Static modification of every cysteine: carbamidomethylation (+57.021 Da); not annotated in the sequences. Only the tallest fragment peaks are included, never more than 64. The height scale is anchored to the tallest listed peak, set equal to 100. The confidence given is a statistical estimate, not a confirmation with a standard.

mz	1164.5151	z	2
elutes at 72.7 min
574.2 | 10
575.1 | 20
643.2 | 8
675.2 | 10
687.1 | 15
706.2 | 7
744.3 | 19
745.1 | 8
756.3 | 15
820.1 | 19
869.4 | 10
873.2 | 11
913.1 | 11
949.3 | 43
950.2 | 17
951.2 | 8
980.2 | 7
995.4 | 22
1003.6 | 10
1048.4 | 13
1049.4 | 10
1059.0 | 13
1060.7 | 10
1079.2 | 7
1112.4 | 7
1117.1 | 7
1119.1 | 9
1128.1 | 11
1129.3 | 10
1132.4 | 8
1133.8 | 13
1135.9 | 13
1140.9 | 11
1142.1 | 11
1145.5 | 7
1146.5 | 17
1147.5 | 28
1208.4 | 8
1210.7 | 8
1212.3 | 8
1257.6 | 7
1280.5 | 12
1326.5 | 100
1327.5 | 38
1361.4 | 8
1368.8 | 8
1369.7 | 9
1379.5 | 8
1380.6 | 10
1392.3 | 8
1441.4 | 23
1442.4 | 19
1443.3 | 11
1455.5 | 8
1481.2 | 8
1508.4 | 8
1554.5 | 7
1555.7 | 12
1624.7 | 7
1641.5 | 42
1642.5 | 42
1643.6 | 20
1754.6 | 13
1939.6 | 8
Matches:
1. SDEELISLDDYVENMGENQK	confident, 98%
Intensity explained: 54% | Cleavages seen: 11 of 19 | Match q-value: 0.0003 | Observed mass: 2327.016 Da | Order taken from the database: S1-L5, D10-Y11, G16-E17, N18-K20
Marked peaks: 1326.5 = y11 | 949.3 = y8 | 1642.5 = y14 isotope | 1641.5 = y14 | 1327.5 = y11 isotope | 1441.4 = y12 | 575.1 = y5 | 820.1 = y7 | 1442.4 = y12 isotope | 950.2 = y8 isotope | 687.1 = b6 | 756.3 = b7-H2O | 1754.6 = y15 | 1048.4 = y9 | 1280.5 = b11 | 1049.4 = y9 isotope | 574.2 = b5 | 1939.6 = b17 | 1508.4 = b13 | 1379.5 = b12 | 1361.4 = b12-H2O | 1554.5 = y13 | 706.2 = y6 | 1624.7 = y14-NH3

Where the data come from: Proteins were subjected to digestion with trypsin. Spectra were acquired by CID fragmentation. Fragment tolerance: 0.5 m/z.